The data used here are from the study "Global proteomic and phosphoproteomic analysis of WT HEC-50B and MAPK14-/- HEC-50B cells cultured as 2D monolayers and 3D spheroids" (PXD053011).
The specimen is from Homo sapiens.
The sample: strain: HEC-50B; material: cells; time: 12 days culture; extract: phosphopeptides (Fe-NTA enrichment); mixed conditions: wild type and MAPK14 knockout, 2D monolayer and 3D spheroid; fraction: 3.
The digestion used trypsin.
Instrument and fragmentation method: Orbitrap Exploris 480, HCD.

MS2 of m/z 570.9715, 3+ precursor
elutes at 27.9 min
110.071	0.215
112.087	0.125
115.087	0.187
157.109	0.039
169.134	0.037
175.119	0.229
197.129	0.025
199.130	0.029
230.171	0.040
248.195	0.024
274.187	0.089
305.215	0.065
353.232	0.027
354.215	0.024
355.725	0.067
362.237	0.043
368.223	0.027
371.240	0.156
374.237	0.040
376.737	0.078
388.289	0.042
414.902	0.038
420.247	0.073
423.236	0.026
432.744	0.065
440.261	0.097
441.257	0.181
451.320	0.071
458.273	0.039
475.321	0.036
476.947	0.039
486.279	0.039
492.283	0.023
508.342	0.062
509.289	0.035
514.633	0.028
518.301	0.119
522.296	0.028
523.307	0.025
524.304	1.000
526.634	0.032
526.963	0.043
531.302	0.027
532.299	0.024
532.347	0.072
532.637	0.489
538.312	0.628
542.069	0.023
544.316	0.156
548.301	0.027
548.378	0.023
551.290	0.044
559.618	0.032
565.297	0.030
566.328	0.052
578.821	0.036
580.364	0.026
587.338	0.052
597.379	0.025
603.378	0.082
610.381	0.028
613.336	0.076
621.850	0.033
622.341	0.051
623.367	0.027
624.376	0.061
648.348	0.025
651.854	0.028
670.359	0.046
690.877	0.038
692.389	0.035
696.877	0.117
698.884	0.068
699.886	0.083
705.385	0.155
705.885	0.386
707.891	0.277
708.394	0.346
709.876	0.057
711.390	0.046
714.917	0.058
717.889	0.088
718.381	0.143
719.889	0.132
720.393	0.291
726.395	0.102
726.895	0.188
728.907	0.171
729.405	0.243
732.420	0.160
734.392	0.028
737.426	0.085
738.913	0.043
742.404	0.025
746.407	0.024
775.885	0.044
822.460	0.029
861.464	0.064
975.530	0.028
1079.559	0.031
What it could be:
* [TMTpro]-GLGAEERRS[Phospho]PVR (0.99)
PTMs: a TMTpro tag on the N-terminus and phosphorylation on S9 | Precursor mass error: +1.6 ppm | Matched intensity: 25% | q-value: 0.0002 | Protein's organism: Homo sapiens | Measured neutral mass: 1709.893 Da
Annotation: 175.119 = y1; 274.187 = y2; 371.240 = y3; 362.237 = b1; 475.321 = b2; 532.347 = b3; 603.378 = b4; 732.420 = b5; 861.464 = b6; 509.289 = b7(2+); 587.338 = b8(2+); 157.109 = y1-18; 353.232 = y3-18; 354.215 = y3-17; 440.261 = y4-98; 376.737 = y6-98(2+); 441.257 = y7-98(2+); 578.821 = b8-17(2+); 621.850 = b9-98(2+); 538.312 = parent-98(3+); 565.297 = parent-17(3+); 112.087 = immonium R-17; 305.215 = cleaved tag